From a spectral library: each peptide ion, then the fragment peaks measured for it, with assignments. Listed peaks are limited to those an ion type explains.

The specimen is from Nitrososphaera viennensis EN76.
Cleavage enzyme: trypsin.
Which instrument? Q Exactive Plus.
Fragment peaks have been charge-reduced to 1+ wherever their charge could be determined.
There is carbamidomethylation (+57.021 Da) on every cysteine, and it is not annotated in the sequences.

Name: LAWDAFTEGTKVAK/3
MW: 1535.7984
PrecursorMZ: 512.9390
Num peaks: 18
120.081 49 imm. F
129.102 38 y1-H2O
130.086 8 y1-NH3
147.113 17 y1
157.133 71 a2
159.092 100 imm. W
185.128 33 b2
187.070 5 internal DA
218.150 8 y2
302.113 26 internal WD
373.150 25 internal AWD
583.804 6 y11++
603.383 7 y6
732.419 13 y7
833.466 32 y8
980.531 10 y9
1051.574 14 y10
1166.600 13 y11
Confidence: 99%

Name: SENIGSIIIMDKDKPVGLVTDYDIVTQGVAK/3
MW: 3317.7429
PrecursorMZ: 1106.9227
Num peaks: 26
300.191 46 y3-NH3
331.125 98 b3
371.227 15 internal IGSI
374.240 22 y4
416.215 29 a4
444.208 25 b4
570.247 24 b6-H2O
588.266 14 b6
603.349 27 y6
642.341 14 b12-H2O++
683.338 17 b7-H2O
702.422 22 y7
814.425 12 b8
815.506 16 y8
1093.582 36 y10
1208.617 30 y11
1309.681 50 y12
1408.731 19 y13
1544.805 14 b14
1578.843 38 y15
1774.946 26 y17
1775.964 31 y17 13C
2505.323 59 y23
2731.492 21 y25
2817.500 25 b26
2875.540 100 y27
Confidence: 99%

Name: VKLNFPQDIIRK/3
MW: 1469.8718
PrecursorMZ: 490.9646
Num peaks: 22
120.081 16 imm. F
129.102 100 y1-H2O
130.086 2 y1-NH3
147.113 3 y1
226.119 7 internal PQ
228.134 18 internal LN
228.171 9 b2
265.195 2 y4++
375.201 2 internal LNF
416.299 11 y3
503.296 5 internal KLNF
529.382 11 y4
565.815 1 y9++
602.362 5 b5
622.360 3 y10++
626.400 1 y5-H2O
644.409 25 y5
686.408 2 y11++
755.439 3 y6-NH3
772.464 10 y6
869.519 46 y7
1016.594 4 y8
Confidence: 99%

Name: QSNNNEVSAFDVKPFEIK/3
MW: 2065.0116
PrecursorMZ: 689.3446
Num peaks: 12
147.113 23 y1
216.097 14 b2
260.196 36 y2
487.250 8 internal PFEI
633.363 100 y5
640.845 40 y11++
670.247 9 b6-NH3
761.463 9 y6
860.520 10 y7
975.545 15 y8
1122.622 15 y9
1280.694 11 y11
Confidence: 99%